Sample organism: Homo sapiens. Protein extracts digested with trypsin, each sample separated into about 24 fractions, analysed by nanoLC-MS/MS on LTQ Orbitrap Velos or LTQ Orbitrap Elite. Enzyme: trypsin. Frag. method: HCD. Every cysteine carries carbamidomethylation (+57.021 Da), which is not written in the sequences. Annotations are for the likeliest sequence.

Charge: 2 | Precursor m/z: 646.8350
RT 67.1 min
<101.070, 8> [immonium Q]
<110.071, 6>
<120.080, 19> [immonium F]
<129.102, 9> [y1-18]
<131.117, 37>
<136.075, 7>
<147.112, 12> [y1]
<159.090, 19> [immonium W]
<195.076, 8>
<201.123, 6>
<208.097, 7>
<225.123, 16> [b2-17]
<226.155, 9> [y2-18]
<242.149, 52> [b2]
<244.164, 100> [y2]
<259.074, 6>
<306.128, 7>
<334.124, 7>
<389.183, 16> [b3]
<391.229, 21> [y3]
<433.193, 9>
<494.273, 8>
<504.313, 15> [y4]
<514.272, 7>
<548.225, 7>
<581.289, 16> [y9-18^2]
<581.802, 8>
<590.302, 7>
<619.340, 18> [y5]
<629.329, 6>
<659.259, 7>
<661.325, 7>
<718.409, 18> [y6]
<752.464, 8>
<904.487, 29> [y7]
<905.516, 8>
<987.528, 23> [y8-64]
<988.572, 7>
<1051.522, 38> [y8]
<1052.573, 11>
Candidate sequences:
1) LQM(+15.99)WVDLFPK | near certain, 99%
Calculated monoisotopic mass: 1291.6635 Da; Source protein: Dysferlin (DYSF, O75923); Taxon: Homo sapiens; Neutral mass: 1291.655 Da